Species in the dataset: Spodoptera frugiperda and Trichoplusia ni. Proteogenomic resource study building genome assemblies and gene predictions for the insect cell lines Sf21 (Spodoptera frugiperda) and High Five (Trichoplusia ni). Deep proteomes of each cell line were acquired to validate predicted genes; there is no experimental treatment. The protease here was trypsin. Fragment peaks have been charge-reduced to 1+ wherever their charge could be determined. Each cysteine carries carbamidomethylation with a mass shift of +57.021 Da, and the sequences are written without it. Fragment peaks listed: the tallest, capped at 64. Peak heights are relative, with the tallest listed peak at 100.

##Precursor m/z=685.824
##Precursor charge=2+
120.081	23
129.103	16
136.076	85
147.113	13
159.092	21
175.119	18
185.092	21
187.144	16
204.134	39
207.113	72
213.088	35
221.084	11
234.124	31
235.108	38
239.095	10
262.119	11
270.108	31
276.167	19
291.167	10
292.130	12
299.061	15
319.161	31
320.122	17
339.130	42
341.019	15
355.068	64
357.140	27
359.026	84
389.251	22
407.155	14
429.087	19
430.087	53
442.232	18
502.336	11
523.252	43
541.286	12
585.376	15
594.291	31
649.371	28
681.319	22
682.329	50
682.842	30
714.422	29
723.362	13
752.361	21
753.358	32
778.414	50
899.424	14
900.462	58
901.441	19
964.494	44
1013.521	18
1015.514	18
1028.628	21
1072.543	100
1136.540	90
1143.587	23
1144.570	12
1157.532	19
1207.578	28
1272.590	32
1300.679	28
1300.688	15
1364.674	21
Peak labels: 136.076: Imm-Y, 159.092: Imm-W, 175.119: y1, 207.113: a2, 235.108: b2, 276.167: y2, 292.130: b3, 389.251: y3, 407.155: b4, 502.336: y4, 585.376: y5-CH4SO, 649.371: y5, 778.414: y6, 964.494: y7, 1072.543: y9-CH4SO, 1136.540: y9, 1143.587: y10-CH4SO, 1207.578: y10
Interpretation: YAGDWEM[Oxidation]IITR
Chance of being right: 0.99
Elemental formula: C61H91N15O19S | Share of listed intensity explained: 36% | Backbone bonds with an ion: 10 of 10 | Protein match: Isoleucine--tRNA ligase, cytoplasmic (LOC113503469, A0A7E5WKN8) | Location: 130-140 | Taxon: Trichoplusia ni | Measured neutral mass: 1369.633 Da | Order not fixed by the main ion series: none